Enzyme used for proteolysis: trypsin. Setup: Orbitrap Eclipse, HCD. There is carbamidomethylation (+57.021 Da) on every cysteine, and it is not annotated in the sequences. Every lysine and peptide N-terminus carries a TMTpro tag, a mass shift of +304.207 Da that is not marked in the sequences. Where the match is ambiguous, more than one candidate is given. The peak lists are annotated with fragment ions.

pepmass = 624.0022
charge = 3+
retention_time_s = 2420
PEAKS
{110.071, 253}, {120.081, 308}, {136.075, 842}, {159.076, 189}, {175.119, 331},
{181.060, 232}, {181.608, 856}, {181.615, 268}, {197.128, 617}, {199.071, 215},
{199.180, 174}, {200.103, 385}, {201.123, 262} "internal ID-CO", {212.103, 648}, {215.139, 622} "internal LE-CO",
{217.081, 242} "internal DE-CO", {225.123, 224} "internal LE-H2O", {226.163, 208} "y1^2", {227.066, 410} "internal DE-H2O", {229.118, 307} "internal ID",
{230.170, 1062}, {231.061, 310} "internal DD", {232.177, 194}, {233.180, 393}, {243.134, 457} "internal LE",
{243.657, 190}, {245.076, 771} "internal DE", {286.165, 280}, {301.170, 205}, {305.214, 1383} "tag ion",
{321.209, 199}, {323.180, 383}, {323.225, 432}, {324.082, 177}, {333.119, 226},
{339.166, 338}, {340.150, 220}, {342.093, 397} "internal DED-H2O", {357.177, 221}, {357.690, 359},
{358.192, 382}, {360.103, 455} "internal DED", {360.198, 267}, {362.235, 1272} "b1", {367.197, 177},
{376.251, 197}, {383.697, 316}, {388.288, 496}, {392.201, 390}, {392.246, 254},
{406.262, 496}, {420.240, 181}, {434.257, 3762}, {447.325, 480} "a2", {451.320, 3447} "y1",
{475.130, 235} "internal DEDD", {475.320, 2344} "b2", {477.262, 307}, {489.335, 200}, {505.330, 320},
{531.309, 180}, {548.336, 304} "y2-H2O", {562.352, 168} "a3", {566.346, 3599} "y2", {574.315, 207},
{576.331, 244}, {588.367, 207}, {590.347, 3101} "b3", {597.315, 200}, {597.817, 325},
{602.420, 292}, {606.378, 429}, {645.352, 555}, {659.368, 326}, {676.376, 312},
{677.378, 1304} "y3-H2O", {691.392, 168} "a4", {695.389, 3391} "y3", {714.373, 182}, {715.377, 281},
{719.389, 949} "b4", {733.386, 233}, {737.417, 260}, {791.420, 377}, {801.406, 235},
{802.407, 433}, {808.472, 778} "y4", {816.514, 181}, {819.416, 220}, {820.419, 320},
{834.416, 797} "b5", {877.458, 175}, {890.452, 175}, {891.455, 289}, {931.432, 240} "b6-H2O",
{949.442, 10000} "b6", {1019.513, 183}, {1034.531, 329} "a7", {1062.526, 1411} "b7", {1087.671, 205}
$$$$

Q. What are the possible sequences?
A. GIDEDDLLEDK [99%]

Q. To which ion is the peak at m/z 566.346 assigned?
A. m/z 566.346: y2, the last 2 residues (DK), charge 1+.